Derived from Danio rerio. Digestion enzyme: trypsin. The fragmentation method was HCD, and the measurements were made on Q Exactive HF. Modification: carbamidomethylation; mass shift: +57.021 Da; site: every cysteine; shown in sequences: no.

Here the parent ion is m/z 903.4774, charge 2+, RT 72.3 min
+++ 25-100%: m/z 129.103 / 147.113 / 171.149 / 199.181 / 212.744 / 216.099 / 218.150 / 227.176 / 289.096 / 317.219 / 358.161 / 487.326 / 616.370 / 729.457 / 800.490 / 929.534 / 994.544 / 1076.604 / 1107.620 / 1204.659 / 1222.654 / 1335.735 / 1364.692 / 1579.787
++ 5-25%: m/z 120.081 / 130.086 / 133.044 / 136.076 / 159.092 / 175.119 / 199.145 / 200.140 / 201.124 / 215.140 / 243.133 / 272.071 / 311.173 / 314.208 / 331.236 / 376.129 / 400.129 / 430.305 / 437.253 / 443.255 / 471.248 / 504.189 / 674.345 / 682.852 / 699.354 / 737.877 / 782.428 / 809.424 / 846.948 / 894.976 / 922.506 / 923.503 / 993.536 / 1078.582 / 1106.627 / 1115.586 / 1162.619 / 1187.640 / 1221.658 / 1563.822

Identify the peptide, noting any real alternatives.
LLSQCQFEALEGLVAK - 99%

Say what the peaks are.
| m/z | ion |
|---|---|
| 120.081 | imm. F |
| 129.103 | y1-H2O |
| 130.086 | y1-NH3 |
| 133.044 | imm. C(cam) |
| 147.113 | y1 |
| 199.181 | a2 |
| 200.140 | y2-H2O |
| 201.124 | y2-NH3 |
| 215.140 | LE-CO internal |
| 216.099 | SQ internal |
| 218.150 | y2 |
| 227.176 | b2 |
| 243.133 | LE internal |
| 289.096 | QC internal |
| 314.208 | b3 |
| 317.219 | y3 |
| 376.129 | SQC internal |
| 430.305 | y4 |
| 487.326 | y5 |
| 504.189 | SQCQ internal |
| 616.370 | y6 |
| 682.852 | y12++ |
| 729.457 | y7 |
| 737.877 | y13-H2O++ |
| 800.490 | y8 |
| 894.976 | parent-NH3++ |
| 929.534 | y9 |
| 1076.604 | y10 |
| 1187.640 | y11-NH3 |
| 1204.659 | y11 |
| 1364.692 | y12 |
| 1579.787 | y14 |

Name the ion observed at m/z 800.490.
Assignment for m/z 800.490: y8, i.e. the last 8 residues (ALEGLVAK), charge 1+.

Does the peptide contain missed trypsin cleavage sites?
No site was missed.